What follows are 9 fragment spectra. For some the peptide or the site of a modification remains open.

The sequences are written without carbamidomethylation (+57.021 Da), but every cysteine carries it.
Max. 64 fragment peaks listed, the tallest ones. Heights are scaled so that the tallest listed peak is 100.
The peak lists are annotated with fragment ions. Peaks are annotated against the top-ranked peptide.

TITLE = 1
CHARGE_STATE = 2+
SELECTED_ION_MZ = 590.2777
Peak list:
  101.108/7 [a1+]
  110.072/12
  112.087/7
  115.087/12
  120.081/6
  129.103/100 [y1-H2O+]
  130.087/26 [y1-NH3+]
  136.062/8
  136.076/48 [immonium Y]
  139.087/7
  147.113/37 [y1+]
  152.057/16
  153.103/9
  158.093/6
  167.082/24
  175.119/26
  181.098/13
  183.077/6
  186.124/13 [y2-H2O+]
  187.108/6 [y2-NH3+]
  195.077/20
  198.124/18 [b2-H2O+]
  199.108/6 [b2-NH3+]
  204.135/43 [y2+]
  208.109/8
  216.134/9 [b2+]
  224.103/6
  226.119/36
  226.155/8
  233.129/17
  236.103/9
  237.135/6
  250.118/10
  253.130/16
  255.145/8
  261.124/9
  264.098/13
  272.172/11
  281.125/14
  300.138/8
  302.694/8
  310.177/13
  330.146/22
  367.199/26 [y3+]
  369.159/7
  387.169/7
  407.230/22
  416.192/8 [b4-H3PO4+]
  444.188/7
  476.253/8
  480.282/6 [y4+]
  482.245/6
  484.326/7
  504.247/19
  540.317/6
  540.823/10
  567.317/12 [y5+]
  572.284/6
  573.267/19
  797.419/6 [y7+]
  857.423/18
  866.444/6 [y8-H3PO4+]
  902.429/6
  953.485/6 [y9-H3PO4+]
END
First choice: KSS[Phospho]MVSLYGK
Match confidence: 95%
Modifications: phosphorylation on S3
Molecular formula: C48H83N12O18PS
Calculated mass: 1178.5407 Da
Residues whose order the peaks leave open: K1-S2, M4-V5

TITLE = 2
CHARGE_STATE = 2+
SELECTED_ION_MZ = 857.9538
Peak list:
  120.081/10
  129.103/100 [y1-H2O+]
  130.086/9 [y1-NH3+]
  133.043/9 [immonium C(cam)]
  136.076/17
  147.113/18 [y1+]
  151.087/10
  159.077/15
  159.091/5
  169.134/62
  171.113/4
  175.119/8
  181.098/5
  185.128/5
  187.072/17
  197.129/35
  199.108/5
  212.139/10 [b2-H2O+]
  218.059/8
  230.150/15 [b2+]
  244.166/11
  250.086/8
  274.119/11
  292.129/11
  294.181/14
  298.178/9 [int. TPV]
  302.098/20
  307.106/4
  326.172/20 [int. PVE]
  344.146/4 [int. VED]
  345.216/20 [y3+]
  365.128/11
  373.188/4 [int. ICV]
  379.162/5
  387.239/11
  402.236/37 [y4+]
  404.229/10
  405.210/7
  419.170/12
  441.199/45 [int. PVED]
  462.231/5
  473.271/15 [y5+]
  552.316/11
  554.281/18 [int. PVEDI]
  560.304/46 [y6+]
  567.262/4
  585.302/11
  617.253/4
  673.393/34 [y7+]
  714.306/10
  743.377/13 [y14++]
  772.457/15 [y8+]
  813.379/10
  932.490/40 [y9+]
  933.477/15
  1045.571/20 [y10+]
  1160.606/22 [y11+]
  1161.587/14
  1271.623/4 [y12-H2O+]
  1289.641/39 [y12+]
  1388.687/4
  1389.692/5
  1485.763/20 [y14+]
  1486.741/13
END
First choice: KTPVEDICVISAGPTK
Match confidence: 99%
Modifications: only the fixed ones
Molecular formula: C74H127N19O25S
Calculated mass: 1713.8971 Da
Residues whose order the peaks leave open: K1-T2, P3-V4, P14-T15

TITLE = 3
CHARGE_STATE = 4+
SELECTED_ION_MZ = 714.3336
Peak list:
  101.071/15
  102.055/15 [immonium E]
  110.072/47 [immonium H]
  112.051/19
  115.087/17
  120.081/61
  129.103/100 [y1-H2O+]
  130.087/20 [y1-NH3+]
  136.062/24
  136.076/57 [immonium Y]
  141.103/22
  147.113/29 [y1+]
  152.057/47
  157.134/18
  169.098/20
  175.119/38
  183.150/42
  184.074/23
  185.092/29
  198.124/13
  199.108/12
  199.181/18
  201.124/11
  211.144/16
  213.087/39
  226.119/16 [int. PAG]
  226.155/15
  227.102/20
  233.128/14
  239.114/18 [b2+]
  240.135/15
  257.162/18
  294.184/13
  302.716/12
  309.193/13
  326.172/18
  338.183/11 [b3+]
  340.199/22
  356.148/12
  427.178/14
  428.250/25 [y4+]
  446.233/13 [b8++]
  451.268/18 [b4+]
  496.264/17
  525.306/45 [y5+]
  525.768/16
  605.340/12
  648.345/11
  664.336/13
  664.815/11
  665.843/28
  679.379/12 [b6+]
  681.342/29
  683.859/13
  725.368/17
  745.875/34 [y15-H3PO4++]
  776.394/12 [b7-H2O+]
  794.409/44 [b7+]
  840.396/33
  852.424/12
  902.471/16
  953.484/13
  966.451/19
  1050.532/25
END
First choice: HTVILDDPYPDPAGMREPSAS[Phospho]PPPSK
Match confidence: 65%
Not ruled out: HTVILDDPYPDPAGMREPS[Phospho]ASPPPSK - 15%; HTVILDDPY[Phospho]PDPAGMREPSASPPPSK - 10%
Localization is not certain.

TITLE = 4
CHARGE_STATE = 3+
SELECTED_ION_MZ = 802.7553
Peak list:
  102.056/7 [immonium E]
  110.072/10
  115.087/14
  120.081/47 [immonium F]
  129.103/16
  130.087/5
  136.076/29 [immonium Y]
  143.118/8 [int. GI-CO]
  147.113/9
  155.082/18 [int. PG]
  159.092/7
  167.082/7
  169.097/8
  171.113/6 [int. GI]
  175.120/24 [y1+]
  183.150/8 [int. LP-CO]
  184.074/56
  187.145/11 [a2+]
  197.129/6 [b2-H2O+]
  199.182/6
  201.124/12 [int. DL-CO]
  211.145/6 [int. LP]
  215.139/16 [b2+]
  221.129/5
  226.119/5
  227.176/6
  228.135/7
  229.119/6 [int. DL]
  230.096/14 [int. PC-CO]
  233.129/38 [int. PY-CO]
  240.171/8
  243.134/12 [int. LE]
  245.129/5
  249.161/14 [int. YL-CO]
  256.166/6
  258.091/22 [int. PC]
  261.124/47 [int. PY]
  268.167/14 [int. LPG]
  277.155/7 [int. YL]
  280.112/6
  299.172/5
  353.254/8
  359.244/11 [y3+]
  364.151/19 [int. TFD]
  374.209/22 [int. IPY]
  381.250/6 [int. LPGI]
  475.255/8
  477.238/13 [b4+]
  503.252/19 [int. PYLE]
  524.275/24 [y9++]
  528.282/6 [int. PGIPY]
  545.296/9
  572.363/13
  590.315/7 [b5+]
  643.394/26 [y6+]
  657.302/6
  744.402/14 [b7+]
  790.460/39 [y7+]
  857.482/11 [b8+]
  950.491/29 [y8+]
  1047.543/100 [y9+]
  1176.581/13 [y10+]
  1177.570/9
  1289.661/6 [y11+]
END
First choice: LTFDLPGIPYLEPCFANVALR
Match confidence: 99%
Modifications: only the fixed ones
Molecular formula: C113H172N26O30S
Calculated mass: 2405.2453 Da
Residues whose order the peaks leave open: L1-T2, F3-D4, P6-G7, P9-Y10, A16-V18, A19-L20

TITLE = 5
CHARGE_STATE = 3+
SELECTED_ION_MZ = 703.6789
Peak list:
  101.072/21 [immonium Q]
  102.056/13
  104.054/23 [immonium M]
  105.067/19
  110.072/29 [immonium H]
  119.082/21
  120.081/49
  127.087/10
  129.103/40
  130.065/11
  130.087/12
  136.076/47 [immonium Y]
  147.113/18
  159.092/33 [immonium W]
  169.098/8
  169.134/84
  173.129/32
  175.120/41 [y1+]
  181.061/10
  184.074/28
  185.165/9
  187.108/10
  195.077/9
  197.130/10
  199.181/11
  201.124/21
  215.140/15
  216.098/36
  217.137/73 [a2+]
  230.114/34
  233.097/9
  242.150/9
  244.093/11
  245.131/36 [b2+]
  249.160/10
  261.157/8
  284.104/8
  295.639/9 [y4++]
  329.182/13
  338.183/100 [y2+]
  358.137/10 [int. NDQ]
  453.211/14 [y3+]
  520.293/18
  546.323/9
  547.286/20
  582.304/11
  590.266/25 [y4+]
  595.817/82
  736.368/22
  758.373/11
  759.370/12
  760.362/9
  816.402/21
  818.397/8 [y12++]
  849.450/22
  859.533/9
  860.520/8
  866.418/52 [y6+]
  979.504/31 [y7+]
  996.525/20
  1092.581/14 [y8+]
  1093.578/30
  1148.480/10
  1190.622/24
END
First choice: IMTQWNDQLLYLHDYR
Match confidence: 99%
Modifications: none
Molecular formula: C96H141N25O27S
Calculated mass: 2108.0149 Da
Residues whose order the peaks leave open: I1-M2, T3-Q4, W5-Q8, Y11-L12

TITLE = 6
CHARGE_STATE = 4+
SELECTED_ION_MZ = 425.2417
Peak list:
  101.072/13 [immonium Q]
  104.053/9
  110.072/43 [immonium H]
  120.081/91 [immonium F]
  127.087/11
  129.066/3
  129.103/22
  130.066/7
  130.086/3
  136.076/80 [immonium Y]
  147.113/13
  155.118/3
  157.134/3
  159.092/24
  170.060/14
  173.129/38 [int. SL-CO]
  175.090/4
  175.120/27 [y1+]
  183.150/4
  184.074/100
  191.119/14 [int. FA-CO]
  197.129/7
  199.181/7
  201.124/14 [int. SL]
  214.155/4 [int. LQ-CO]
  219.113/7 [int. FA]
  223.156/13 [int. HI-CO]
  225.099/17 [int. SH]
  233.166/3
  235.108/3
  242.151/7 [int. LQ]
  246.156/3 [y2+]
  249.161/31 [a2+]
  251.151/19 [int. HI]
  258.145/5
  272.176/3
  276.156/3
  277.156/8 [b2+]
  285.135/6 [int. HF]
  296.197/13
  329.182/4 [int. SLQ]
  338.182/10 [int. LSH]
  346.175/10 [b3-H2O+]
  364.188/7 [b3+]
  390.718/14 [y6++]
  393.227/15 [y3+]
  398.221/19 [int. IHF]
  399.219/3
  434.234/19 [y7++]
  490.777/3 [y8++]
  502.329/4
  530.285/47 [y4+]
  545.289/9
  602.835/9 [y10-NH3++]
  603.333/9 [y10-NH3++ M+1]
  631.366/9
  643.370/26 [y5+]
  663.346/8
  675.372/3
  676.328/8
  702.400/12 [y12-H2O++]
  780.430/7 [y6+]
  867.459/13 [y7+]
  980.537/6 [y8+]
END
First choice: LYSLQLLSHIHFAR
Match confidence: 99%
Modifications: none
Molecular formula: C80H124N22O19
Calculated mass: 1696.9413 Da
Residues whose order the peaks leave open: L1-Y2, L4-L6

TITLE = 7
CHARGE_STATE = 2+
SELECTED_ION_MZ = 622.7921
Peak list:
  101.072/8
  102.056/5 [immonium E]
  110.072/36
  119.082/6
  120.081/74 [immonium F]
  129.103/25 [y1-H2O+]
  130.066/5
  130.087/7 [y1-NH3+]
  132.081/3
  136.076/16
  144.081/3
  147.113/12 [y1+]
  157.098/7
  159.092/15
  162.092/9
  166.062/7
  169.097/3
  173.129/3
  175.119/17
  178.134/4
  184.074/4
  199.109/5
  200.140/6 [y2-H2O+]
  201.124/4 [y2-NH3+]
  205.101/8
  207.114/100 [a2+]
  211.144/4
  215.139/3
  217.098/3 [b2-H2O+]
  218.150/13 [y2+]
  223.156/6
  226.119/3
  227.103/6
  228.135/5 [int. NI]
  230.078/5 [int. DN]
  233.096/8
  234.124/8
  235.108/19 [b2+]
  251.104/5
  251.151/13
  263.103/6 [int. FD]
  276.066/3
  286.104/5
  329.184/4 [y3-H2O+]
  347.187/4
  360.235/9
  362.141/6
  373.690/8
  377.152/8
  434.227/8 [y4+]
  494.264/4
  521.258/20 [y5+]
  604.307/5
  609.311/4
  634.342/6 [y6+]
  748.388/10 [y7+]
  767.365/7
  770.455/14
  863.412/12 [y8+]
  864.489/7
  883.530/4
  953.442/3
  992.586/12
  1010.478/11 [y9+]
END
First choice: SFFDNISSEAK
Match confidence: 99%
Modifications: none
Molecular formula: C55H81N13O20
Calculated mass: 1243.5721 Da
Residues whose order the peaks leave open: S1-F2, S8-E9

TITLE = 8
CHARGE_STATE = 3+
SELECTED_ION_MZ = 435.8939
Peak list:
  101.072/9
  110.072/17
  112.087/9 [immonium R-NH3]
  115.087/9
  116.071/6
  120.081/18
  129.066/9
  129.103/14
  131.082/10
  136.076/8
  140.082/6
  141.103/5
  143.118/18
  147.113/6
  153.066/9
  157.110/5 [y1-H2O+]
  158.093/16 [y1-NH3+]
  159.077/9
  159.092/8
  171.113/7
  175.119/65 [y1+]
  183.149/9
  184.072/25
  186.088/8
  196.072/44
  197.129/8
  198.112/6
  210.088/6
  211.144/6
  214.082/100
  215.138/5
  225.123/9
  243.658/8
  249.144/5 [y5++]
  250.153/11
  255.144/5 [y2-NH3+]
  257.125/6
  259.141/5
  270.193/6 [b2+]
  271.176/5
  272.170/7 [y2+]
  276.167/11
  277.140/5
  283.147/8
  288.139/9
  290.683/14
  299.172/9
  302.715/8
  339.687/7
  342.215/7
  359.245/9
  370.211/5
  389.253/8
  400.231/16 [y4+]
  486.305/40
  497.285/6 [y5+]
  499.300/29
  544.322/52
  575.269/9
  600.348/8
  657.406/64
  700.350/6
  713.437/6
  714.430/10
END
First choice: RLTIS[Phospho]TGPGAPR
Match confidence: 50%
Not ruled out: RLTIST[Phospho]GPGAPR - 25%; RLT[Phospho]ISTGPGAPR - 15%
Localization is not certain.

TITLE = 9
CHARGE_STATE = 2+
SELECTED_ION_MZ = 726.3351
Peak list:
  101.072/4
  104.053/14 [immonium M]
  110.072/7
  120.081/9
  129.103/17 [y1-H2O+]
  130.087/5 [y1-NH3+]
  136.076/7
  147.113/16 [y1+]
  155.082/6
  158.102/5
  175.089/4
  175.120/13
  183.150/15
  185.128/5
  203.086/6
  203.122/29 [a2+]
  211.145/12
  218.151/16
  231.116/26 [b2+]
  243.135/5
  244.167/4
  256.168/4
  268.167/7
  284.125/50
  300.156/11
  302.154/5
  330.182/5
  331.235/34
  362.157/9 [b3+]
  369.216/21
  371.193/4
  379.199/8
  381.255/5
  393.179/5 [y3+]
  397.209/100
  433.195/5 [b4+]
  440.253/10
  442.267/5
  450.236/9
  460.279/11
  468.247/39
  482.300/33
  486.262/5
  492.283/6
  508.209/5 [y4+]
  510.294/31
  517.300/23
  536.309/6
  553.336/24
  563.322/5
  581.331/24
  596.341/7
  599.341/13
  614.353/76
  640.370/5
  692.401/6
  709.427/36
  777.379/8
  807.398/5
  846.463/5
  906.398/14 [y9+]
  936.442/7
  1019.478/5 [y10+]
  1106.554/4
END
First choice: MVMAIGGNGIDMDK
Match confidence: 90%
Modifications: none
Molecular formula: C59H102N16O20S3
Calculated mass: 1450.6618 Da
Residues whose order the peaks leave open: M1-V2, G6-I10, M12-D13

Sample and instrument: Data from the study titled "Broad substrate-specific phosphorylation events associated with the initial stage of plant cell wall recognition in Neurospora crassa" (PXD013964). Biological source: Neurospora crassa. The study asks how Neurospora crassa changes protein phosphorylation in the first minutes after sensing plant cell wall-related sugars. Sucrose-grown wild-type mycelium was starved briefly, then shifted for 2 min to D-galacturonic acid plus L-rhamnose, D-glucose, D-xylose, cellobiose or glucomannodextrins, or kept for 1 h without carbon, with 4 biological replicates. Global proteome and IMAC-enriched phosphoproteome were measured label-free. The peptides come from proteins digested with trypsin. Tandem mass spectra were obtained on Q Exactive.